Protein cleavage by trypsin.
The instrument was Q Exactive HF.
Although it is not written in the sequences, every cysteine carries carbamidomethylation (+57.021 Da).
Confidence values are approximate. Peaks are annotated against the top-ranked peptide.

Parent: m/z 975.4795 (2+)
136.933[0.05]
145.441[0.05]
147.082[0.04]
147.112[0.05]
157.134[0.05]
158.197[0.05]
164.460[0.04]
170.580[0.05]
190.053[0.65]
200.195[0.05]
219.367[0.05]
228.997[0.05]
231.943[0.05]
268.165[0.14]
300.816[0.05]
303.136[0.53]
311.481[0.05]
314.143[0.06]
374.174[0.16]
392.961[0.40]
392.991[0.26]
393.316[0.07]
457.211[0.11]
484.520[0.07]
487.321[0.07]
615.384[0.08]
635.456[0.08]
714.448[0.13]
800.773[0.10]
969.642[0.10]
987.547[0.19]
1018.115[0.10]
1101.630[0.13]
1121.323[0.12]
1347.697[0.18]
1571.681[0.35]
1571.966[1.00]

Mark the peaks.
{"y1 +K": 147.112, "y4 +QVL": 487.321, "y5 +Q": 615.384, "y6 +V": 714.448, "y9 +DSA": 987.547, "b1 +(ac)-M(ox)": 190.053, "b2 +L": 303.136, "b3 +A": 374.174, "b4-H2O": 457.211}

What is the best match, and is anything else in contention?
(ac)-M(ox)LATEMDLDSAVQQVLK (confidence 99%)

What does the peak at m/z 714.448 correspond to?
m/z 714.448 represents y6, namely the last 6 residues (VQQVLK), charge 1+.

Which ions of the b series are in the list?
b1, b2 and b3.

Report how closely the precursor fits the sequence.
Compared with the calculated m/z (975.4816), the error amounts to -2.1 ppm.

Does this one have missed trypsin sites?
Count: 0.